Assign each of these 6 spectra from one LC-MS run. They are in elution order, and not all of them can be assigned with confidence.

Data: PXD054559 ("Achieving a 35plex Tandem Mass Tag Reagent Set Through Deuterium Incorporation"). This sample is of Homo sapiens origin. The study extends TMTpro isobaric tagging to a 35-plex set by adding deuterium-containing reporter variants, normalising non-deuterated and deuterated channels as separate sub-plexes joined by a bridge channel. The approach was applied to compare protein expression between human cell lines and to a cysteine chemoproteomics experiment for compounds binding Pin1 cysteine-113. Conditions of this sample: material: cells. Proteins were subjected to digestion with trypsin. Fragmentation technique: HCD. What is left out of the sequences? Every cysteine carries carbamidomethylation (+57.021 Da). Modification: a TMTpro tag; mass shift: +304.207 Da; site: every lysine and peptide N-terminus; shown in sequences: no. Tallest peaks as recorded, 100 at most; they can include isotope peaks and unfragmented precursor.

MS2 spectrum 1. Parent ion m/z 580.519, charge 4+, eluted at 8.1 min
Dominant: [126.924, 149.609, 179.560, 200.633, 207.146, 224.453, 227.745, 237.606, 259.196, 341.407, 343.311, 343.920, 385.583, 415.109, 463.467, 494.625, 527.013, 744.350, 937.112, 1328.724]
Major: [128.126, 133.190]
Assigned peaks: nothing assigned
Matches: no peptide assigned

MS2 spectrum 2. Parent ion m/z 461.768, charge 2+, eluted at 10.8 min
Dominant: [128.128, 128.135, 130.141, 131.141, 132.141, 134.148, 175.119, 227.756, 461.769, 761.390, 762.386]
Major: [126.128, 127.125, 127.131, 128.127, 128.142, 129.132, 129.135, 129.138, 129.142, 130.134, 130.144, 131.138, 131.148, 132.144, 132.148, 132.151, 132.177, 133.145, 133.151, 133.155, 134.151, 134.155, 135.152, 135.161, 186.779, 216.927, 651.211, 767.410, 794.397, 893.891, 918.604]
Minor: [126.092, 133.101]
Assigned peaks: nothing assigned
Matches: no peptide assigned

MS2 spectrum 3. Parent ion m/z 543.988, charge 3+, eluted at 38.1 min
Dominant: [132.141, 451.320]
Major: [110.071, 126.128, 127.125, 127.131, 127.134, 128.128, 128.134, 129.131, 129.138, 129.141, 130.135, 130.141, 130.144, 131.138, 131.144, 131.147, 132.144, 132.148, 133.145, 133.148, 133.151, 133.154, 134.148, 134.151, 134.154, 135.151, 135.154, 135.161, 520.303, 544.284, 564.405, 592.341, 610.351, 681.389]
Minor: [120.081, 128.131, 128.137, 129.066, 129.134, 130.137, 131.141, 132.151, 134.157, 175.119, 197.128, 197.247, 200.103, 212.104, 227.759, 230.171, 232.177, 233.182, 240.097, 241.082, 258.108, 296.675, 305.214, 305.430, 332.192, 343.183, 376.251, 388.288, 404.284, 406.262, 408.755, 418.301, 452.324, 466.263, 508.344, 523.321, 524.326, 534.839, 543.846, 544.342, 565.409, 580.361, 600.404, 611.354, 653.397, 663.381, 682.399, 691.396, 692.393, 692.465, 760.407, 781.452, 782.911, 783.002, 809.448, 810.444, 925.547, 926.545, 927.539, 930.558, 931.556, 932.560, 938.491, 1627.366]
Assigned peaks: 451.32 -> y1+, 564.41 -> y2+, 692.47 -> y3+, 376.25 -> b1+, 523.32 -> b2+, 610.35 -> b3+, 681.39 -> b4+, 809.45 -> b5+, 938.49 -> b6+, 592.34 -> b3-H2O+, 663.38 -> b4-H2O+, 653.40 -> a4+, 781.45 -> a5+, 200.10 -> internal AQ, 240.10 -> internal QE-H2O, 258.11 -> internal QE, 120.08 -> immonium F, 305.21 -> tag ion, 126.13 -> reporter, 127.13 -> reporter, 127.13 -> reporter, 127.13 -> reporter, 128.13 -> reporter, 128.13 -> reporter, 128.13 -> reporter, 128.14 -> reporter, 129.13 -> reporter, 129.13 -> reporter, 129.14 -> reporter, 129.14 -> reporter, 130.14 -> reporter, 130.14 -> reporter, 130.14 -> reporter, 130.14 -> reporter, 131.14 -> reporter, 131.14 -> reporter, 131.14 -> reporter, 131.15 -> reporter, 132.14 -> reporter, 132.14 -> reporter, 132.15 -> reporter, 132.15 -> reporter, 133.15 -> reporter, 133.15 -> reporter, 133.15 -> reporter, 133.15 -> reporter, 134.15 -> reporter, 134.15 -> reporter, 134.15 -> reporter, 134.16 -> reporter, 135.15 -> reporter, 135.15 -> reporter, 135.16 -> reporter, 452.32 -> y1+ M+1, 524.33 -> b2+ M+1, 565.41 -> y2+ M+1, 611.35 -> b3+ M+1
Matches:
1. AFSAQEQLK [0.99]
Share of listed intensity explained: 78%
Bond coverage: 8 of 8

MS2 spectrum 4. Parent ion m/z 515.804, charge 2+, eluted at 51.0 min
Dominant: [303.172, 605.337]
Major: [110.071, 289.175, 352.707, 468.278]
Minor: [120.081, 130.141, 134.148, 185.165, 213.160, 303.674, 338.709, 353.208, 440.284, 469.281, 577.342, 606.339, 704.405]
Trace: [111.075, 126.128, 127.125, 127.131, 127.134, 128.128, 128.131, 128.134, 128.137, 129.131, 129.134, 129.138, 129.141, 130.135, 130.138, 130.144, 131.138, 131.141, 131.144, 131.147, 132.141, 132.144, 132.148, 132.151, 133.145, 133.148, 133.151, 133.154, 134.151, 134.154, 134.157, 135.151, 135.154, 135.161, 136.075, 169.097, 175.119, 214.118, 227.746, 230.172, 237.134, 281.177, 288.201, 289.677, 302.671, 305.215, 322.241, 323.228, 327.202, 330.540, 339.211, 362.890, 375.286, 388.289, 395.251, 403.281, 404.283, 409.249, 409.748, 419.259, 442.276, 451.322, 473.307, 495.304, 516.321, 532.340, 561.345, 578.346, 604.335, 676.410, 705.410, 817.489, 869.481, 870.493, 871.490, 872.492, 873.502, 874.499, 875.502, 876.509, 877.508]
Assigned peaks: nothing assigned
Matches: no reliable match

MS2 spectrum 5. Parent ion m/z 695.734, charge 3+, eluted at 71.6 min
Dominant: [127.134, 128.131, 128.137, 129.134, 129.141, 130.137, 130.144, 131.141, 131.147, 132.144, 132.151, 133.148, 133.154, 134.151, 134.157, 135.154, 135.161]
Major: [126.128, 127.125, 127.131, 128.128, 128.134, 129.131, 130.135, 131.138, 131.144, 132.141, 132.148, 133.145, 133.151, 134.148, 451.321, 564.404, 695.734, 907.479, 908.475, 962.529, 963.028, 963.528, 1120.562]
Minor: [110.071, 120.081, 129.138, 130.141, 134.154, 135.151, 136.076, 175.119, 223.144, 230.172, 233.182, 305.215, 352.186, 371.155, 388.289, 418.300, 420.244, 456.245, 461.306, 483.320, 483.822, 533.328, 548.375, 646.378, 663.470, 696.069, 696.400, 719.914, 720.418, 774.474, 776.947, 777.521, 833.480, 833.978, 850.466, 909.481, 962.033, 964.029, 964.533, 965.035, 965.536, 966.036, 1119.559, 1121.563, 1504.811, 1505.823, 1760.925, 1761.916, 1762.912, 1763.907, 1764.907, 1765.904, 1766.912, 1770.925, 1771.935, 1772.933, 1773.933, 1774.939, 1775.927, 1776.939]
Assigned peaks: nothing assigned
Matches: none found

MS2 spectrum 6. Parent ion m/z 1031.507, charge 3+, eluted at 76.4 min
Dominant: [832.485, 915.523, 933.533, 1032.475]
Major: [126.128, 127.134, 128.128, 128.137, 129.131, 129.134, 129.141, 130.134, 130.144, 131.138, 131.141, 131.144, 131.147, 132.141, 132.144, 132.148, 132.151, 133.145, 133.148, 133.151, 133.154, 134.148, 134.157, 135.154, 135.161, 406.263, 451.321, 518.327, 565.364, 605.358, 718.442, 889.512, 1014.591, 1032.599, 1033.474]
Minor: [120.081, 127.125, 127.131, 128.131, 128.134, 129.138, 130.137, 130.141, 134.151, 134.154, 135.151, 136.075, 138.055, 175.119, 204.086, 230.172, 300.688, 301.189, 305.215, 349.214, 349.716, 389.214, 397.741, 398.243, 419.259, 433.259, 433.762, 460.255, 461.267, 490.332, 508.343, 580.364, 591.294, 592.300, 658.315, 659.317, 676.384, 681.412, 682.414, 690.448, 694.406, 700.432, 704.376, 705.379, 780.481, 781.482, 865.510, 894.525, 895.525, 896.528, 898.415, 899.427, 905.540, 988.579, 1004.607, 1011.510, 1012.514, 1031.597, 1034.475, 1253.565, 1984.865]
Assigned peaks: nothing assigned
Matches: unassigned